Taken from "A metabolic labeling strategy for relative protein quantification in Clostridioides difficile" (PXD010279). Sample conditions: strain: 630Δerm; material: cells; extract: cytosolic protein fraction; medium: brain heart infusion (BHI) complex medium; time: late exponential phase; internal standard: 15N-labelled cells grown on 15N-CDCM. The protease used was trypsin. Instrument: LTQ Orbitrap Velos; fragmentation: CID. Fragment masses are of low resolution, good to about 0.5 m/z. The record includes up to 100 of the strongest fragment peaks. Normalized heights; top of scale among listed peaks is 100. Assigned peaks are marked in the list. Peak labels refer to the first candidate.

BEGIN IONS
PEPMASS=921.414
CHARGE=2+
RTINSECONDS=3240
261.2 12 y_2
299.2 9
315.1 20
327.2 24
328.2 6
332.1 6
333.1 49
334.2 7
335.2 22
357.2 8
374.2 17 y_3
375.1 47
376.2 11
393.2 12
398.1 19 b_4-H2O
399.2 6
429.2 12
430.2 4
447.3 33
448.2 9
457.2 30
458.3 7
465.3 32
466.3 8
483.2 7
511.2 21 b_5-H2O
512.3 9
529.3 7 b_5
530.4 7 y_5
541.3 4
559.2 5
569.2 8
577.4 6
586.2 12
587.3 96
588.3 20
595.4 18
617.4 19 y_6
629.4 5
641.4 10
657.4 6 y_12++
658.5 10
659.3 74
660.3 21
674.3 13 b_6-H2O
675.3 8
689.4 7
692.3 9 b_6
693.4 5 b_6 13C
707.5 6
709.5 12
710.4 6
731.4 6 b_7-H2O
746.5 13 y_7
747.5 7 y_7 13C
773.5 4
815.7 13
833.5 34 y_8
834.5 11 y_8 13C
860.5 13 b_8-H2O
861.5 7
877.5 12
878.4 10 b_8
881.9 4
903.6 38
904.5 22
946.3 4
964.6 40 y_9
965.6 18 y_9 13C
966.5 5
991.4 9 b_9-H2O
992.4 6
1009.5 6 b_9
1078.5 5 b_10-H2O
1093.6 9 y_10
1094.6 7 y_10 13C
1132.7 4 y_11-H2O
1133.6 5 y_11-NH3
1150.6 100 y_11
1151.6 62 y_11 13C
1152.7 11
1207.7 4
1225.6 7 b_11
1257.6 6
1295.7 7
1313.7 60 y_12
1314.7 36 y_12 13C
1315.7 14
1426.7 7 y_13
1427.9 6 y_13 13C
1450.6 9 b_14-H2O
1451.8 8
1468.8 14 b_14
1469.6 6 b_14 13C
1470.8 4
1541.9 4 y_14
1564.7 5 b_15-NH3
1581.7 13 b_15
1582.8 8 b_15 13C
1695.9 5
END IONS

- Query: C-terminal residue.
  Lysine, written K.

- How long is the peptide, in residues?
  It has 17 residues.

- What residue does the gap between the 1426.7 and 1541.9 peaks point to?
  Observed 115.2, residue mass 115.0, matched to aspartate (D).

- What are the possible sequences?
  #1 EGNDLYGEMSESGVINK (prob. 99%)

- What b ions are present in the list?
  b5, b6, b8, b9, b11, b14 and b15.

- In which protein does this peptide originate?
  ATP synthase subunit beta (atpD, Q180W5), residues 188 to 204.

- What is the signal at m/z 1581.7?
  The signal at m/z 1581.7 corresponds to b_15, namely the first 15 residues (EGNDLYGEMSESGVI), charge 1+.